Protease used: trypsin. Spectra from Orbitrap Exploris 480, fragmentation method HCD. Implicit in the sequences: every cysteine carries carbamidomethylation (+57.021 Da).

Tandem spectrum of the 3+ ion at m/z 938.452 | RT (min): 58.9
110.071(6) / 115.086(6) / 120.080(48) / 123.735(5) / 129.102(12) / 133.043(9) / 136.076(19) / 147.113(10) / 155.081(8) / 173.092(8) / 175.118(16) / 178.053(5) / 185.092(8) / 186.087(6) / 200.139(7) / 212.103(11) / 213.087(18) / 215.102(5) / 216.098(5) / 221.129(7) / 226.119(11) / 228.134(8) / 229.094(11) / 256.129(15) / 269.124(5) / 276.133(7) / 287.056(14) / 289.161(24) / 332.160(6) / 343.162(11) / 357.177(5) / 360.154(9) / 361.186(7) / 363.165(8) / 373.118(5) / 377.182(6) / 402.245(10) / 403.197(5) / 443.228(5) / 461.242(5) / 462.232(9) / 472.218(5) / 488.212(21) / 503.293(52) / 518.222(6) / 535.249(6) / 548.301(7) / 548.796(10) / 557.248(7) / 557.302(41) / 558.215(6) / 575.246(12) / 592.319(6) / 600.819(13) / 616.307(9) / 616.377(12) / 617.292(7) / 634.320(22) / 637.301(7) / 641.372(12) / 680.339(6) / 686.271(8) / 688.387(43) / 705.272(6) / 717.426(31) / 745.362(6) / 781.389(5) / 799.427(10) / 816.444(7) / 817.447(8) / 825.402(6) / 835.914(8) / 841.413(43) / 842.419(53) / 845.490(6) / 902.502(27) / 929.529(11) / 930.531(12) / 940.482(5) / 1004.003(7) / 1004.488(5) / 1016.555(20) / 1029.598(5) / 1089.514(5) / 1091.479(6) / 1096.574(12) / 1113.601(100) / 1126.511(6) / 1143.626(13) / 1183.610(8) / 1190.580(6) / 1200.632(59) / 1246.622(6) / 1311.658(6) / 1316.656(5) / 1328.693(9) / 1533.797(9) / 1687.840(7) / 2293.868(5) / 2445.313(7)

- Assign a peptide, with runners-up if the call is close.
  ATTFNVFESEPDFQSPNGQTITINR
ID confidence: very high

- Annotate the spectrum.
  175.118: y1; 289.161: y2; 402.245: y3; 503.293: y4; 616.377: y5; 717.426: y6; 845.490: y7; 902.502: y8; 1016.555: y9; 1113.601: y10; 557.302: y10 2+; 1200.632: y11; 600.819: y11 2+; 1328.693: y12; 1687.840: y15; 173.092: b2; 535.249: b5; 634.320: b6; 781.389: b7; 1126.511: b10; 1096.574: y10-NH3; 548.301: y10-H2O 2+; 548.796: y10-NH3 2+; 1183.610: y11-NH3; 1311.658: y12-NH3; 835.914: y15-NH3 2+; 155.081: b2-H2O; 256.129: b3-H2O; 403.197: b4-H2O; 518.222: b5-NH3; 616.307: b6-H2O; 617.292: b6-NH3; 185.092: int. SP; 186.087: int. GQ; 200.139: int. IN-CO; 212.103: int. PN; 213.087: int. PD; 216.098: int. QS; 228.134: int. IN; 269.124: int. PNG; 276.133: int. FQ; 360.154: int. PDF; 361.186: int. FNV; 363.165: int. TFN; 462.232: int. TFNV; 488.212: int. PDFQ; 575.246: int. PDFQS; 120.080: Imm-F

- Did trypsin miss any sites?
  Zero missed sites.

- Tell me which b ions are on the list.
  b2, b5, b6, b7 and b10.

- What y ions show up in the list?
  y1, y2, y3, y4, y5, y6, y7, y8, y9, y10, y11, y12 and y15.

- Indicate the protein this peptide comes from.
  (rape) hypothetical protein (DARMORV10_A08P22360.1, A0A817A7N5, Brassica napus), residues 280 to 304 (other genes whose proteins hold it: 1).